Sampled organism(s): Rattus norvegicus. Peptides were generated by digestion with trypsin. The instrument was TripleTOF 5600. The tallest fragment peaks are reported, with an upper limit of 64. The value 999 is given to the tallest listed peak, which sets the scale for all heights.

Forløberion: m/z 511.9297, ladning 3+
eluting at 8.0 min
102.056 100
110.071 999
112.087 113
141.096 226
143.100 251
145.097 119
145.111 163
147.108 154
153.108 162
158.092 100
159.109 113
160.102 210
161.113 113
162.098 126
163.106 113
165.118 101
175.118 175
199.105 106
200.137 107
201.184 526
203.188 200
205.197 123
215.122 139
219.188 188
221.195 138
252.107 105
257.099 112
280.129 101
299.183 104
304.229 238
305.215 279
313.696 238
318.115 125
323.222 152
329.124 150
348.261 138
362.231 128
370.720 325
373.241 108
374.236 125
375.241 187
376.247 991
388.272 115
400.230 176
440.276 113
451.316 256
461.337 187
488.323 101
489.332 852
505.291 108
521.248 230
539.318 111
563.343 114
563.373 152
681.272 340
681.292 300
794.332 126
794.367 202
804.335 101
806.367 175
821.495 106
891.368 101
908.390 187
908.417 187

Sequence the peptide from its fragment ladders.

The 3+ precursor ion, m/z 511.9297, has neutral mass 1532.767 Da.

y ions: C-terminus first, starting mass water plus a proton (19.018):
y1 175.118: +156.100 = R
y? 521.248: +346.130 = a gap of unknown composition
y? 681.272: +160.024 = C(+57.02)
y? 794.367: +113.095 = L/I
y? 908.417: +114.050 = N
How far from the last y ion to MH+? 625.36 = a gap of unknown composition

From a start of one proton (1.007), the b ions read from the N-terminal end:
b1 376.247: +375.240 = A with the terminal +304.21
b2 489.332: +113.085 = L/I

Joining the ladders at b 489.332 and y 908.417: 137.03 = H

These steps get as far as (+304.21)-ALHNLC(+57.02)[346.130 Da]R, leaving the gaps open. I and L are not distinguished.

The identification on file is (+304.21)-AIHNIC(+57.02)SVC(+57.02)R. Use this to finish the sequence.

346.130: SVC(+57.02), 346.131 by calculation
Peptide mass: 1532.786 Da (calculated).

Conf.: 99%
Identified fragments:
110.071 → immonium H
112.087 → immonium R-NH3
158.092 → y1-NH3
175.118 → y1
313.696 → b3++
348.261 → a1
370.720 → b4++
376.247 → b1
461.337 → a2
489.332 → b2
521.248 → y4
681.272 → y5
794.367 → y6
891.368 → y7-NH3
908.417 → y7